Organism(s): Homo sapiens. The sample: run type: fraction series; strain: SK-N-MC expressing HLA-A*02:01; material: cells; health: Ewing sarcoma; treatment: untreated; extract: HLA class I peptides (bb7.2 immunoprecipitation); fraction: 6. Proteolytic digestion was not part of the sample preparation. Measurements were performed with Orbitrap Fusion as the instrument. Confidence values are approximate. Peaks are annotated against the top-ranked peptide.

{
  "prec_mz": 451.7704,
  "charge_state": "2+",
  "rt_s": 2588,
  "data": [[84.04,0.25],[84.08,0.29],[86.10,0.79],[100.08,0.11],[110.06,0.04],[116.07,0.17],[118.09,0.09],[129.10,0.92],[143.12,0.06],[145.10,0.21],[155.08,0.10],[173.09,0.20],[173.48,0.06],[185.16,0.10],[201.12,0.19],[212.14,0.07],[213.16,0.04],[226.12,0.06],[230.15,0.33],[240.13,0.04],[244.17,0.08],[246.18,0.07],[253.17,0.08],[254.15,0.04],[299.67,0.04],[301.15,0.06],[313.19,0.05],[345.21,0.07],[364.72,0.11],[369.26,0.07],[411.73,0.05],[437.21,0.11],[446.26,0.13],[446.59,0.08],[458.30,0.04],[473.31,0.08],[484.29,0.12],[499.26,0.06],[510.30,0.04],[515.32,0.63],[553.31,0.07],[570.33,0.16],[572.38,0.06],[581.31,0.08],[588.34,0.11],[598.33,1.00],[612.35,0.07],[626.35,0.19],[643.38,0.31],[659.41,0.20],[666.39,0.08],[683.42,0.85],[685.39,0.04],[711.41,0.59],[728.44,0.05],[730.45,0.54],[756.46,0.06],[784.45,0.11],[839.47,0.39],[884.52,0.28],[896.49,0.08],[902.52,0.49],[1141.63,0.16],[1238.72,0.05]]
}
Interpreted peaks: y1 +V (118.09) | y2 +K (246.18) | y4 +NL (473.31) | y5 +V (572.38) | y6 +S (659.41) | y7 +A (730.45) | b2 +AT (173.09) | y1-H2O (100.08) | b2-H2O (155.08) | b3-H2O (226.12) | a2 (145.10) | precursor (902.52) | immonium K-NH3 (84.08) | immonium L/I (86.10)
Suggested sequence: ATASVNLKV (prob. 95%)
Modifications: none
Calculated monoisotopic mass: 901.5233 Da
Error: +3.3 ppm
Explained intensity: 27%
Source protein: PC4 and SFRS1-interacting protein (PSIP1, O75475)
Residues: 168-176
Taxon: Homo sapiens
Order taken from the database: A1-T2, N6-L7
Apparently also in the isolation window: VLRDNIQGITKP [z=3] - y1 (116.07) | b2 (213.16) | y2 (244.17) | y3 (345.21) | b3 (369.26) | y4 (458.30) | b4 (484.29) | y5 (515.32) | b5 (598.33) | y6 (643.38) | b6 (711.41) | y7 (756.46) | b7 (839.47) | b8 (896.49) | y10 (1141.63) | b11 (1238.72)